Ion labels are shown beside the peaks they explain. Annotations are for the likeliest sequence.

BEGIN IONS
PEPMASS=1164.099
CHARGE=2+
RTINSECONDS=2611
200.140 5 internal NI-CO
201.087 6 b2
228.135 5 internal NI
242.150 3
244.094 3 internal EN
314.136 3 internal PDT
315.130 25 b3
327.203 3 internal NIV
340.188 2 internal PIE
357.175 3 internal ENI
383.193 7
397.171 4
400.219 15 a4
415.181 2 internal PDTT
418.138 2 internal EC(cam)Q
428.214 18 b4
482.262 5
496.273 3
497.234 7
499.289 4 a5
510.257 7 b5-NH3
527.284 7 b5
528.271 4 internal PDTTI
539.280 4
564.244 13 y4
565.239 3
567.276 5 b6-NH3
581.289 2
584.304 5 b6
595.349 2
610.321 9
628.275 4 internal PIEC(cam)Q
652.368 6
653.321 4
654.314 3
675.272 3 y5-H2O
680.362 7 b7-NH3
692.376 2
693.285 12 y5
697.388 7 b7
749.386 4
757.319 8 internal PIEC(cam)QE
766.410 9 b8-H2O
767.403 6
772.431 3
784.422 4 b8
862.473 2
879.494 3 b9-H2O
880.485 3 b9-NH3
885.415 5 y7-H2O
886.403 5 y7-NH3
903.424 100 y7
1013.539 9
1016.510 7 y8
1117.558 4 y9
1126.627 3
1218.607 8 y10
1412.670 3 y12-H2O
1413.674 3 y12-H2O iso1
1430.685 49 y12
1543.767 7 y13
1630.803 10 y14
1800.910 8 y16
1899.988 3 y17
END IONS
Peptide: AENIVGLSLPDTTIPIEC(cam)QEK
Estimated confidence: 99%
Modified residues: carbamidomethylation on C18
Monoisotopic mass: 2326.1726 Da
Order taken from the database: A1-E2, P10-D11, P15-I16, C18-K21

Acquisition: Species sampled: Sus scrofa domesticus. Sample details: material: decellularized heart extracellular matrix hydrogel. Cleavage enzyme: trypsin. Fragment spectra were generated by HCD and measured on Q Exactive HF.